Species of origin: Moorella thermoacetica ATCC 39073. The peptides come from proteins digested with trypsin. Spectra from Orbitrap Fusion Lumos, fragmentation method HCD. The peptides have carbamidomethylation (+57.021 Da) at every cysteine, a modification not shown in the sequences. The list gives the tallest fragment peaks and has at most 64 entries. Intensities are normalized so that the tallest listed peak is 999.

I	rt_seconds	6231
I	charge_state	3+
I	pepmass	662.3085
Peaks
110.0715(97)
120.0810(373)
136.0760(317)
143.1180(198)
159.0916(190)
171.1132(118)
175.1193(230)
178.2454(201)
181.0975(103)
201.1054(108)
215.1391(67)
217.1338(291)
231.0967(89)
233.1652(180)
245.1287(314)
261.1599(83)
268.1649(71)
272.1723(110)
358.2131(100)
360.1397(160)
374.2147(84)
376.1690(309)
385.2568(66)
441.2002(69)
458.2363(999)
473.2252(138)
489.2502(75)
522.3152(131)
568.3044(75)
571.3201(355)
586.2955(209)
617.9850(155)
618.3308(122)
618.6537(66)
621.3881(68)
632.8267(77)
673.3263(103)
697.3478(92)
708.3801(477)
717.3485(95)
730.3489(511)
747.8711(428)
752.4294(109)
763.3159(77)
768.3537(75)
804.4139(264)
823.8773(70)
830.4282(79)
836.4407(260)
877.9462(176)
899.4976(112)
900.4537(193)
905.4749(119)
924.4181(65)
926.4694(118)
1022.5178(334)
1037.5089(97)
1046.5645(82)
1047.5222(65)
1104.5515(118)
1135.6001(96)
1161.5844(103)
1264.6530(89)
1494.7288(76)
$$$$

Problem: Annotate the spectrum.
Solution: 175.1193 y1, 272.1723 y2, 385.2568 y3, 522.3152 y4, 621.3881 y5, 752.4294 y6, 899.4976 y7, 1046.5645 y8, 1161.5844 y9, 768.3537 y12^2, 823.8773 y13-NH3^2, 110.0715 immonium H, 120.0810 immonium F, 136.0760 immonium Y

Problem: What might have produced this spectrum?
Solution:
1. ASYQDMQDFFMVHLPR - 99%
Further peaks fit a co-eluting peptide: AVTDLPLGIGFGIGSPDQAR, 3+, precursor 662.03. Ions: 171.1132 b2, 374.2147 y3, 586.2955 y5, 673.3263 y6, 730.3489 y7, 900.4537 y9, 1047.5222 y10, 1104.5515 y11